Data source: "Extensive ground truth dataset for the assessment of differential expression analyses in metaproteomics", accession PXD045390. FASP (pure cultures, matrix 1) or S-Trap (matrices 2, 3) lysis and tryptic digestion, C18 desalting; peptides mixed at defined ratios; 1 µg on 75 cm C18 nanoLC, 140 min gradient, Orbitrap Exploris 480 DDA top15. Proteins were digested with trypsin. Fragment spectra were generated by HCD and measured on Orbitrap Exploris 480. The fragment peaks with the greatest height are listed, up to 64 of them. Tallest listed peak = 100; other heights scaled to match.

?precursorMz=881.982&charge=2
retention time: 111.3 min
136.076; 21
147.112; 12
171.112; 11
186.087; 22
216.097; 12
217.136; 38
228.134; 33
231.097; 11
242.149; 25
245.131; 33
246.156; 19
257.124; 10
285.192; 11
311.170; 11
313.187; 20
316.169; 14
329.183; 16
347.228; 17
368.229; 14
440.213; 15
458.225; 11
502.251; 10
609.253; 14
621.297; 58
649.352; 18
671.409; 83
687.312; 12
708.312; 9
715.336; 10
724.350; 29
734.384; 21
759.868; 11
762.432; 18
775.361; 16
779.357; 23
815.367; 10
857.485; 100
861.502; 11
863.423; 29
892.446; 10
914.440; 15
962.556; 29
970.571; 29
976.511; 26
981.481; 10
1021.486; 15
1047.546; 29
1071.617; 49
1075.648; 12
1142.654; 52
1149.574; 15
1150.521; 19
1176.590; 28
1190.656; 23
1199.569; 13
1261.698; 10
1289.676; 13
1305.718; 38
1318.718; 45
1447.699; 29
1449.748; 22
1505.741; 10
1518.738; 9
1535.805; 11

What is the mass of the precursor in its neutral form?
1761.949 Da, where the mass equals 2 times (m/z − 1.00728).

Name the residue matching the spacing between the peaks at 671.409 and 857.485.
A residue mass of 186.079, that of tryptophan (W), matches the observed gap of 186.076.

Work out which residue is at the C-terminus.
Lysine (K)

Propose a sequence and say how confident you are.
{"INTEYATIWPNITVK": "fairly confident"}

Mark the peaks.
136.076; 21 Imm-Y
147.112; 12 y1
171.112; 11 none
186.087; 22 none
216.097; 12 int NT
217.136; 38 none
228.134; 33 b2
231.097; 11 int TE
242.149; 25 none
245.131; 33 none
246.156; 19 none
257.124; 10 none
285.192; 11 none
311.170; 11 b3-H2O
313.187; 20 none
316.169; 14 none
329.183; 16 b3
347.228; 17 y3
368.229; 14 none
440.213; 15 b4-H2O
458.225; 11 b4
502.251; 10 none
609.253; 14 none
621.297; 58 none
649.352; 18 none
671.409; 83 y6
687.312; 12 none
708.312; 9 none
715.336; 10 none
724.350; 29 none
734.384; 21 none
759.868; 11 none
762.432; 18 none
775.361; 16 b7-H2O
779.357; 23 none
815.367; 10 none
857.485; 100 y7
861.502; 11 none
863.423; 29 none
892.446; 10 none
914.440; 15 none
962.556; 29 none
970.571; 29 y8
976.511; 26 none
981.481; 10 none
1021.486; 15 none
1047.546; 29 none
1071.617; 49 y9
1075.648; 12 none
1142.654; 52 y10
1149.574; 15 none
1150.521; 19 none
1176.590; 28 none
1190.656; 23 none
1199.569; 13 none
1261.698; 10 none
1289.676; 13 none
1305.718; 38 y11
1318.718; 45 none
1447.699; 29 none
1449.748; 22 none
1505.741; 10 none
1518.738; 9 none
1535.805; 11 y13
Likely interfering peptide: NAADTLEALEIPYDAR, 2+, precursor 881.43. Ions: b2 186.087, y2 246.156, b3 257.124, y5 621.297, y6 734.384, y7 863.423, y8 976.511, y9 1047.546, y10 1176.590, y11 1289.676, y13 1505.741